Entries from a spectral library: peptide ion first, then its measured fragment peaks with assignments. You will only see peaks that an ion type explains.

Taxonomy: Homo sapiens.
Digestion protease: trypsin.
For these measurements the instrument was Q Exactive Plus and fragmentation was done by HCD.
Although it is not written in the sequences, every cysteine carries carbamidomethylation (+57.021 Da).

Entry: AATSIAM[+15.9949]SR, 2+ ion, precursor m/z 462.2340
74.060 / 47 immonium T
86.097 / 71 immonium L/I
115.086 / 59 a2+
143.081 / 68 b2+
161.092 / 18 TS-CO internal
171.076 / 21 TS-H2O internal
173.092 / 13 AT internal
173.128 / 30 SI-CO internal
175.119 / 28 y1+
189.086 / 19 TS internal
201.123 / 13 SI internal
244.128 / 19 b3+
262.150 / 13 y2+
313.151 / 16 b4-H2O+
409.184 / 16 y3+
416.223 / 54 y4-CH4SO+
417.710 / 15 y8-H2O++
480.222 / 100 y4+
529.308 / 30 y5-CH4SO+
593.306 / 52 y5+
616.339 / 35 y6-CH4SO+
680.337 / 45 y6+
717.387 / 25 y7-CH4SO+
781.386 / 16 y7+
Posterior probability: 99%